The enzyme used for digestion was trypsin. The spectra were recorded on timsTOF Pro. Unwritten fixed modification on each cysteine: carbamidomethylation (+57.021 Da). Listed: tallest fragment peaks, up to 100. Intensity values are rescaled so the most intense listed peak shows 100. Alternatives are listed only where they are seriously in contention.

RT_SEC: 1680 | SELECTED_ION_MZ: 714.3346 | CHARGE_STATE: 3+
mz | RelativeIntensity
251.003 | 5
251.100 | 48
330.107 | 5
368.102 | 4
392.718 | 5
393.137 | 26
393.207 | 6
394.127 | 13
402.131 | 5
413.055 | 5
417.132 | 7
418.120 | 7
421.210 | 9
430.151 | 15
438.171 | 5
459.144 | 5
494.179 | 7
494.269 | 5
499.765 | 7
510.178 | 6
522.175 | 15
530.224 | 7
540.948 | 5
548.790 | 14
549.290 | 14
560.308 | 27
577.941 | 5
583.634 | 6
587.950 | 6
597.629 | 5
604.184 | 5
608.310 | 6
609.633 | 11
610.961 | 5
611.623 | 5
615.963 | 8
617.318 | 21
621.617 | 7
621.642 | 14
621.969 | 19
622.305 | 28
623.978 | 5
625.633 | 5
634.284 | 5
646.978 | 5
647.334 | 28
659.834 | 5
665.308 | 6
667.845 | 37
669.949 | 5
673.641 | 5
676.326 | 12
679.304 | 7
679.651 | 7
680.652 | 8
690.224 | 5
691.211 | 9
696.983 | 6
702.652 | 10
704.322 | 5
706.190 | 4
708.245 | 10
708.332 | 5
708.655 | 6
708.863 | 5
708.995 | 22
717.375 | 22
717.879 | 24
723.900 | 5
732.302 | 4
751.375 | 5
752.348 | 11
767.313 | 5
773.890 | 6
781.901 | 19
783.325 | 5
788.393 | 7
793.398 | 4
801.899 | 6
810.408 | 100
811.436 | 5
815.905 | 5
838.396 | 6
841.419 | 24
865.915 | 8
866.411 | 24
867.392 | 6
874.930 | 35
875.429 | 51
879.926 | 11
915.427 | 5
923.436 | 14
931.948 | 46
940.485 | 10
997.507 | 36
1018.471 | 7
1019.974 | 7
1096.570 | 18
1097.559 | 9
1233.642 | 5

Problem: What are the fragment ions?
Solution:
- 560.308: y5
- 647.334: y6 +S
- 841.419: y8 +GH
- 421.210: y8^2
- 940.485: y9 +V
- 997.507: y10 +G
- 1096.570: y11 +V
- 548.790: y11^2
- 1233.642: y12 +H
- 617.318: y12^2
- 667.845: y13^2 +T
- 717.375: y14^2 +V
- 781.901: y15^2 +E
- 810.408: y16^2 +G
- 874.930: y17^2 +E
- 931.948: y18^2 +N
- 393.137: b3 +DYN
- 522.175: b4 +E
- 708.245: b6 +GE
- 679.304: b13^2
- 608.310: y12-H2O^2
- 708.863: y14-NH3^2
- 801.899: y16-NH3^2
- 865.915: y17-H2O^2
- 866.411: y17-NH3^2
- 923.436: y18-NH3^2
- 690.224: b6-H2O
- 691.211: b6-NH3
- 251.100: a2
- 494.179: a4
- 708.332: p-H2O^3
- 708.655: p-NH3^3
- 430.151: internal-NEGE
- 549.290: y11^2+i
- 717.879: y14^2+i
- 875.429: y17^2+i

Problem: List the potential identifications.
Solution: DYNEGEVTHVGVGHSGNITR [99%]

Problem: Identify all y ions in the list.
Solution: y5, y6, y8, y9, y10, y11, y12, y13, y14, y15, y16, y17 and y18.

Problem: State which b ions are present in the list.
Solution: b3, b4, b6 and b13.

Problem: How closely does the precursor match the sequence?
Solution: Calculation gives m/z 714.3384, hence an error of -5.3 ppm.

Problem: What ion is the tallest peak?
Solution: Assignment for m/z 810.408: y16^2, i.e. the last 16 residues (GEVTHVGVGHSGNITR), charge 2+.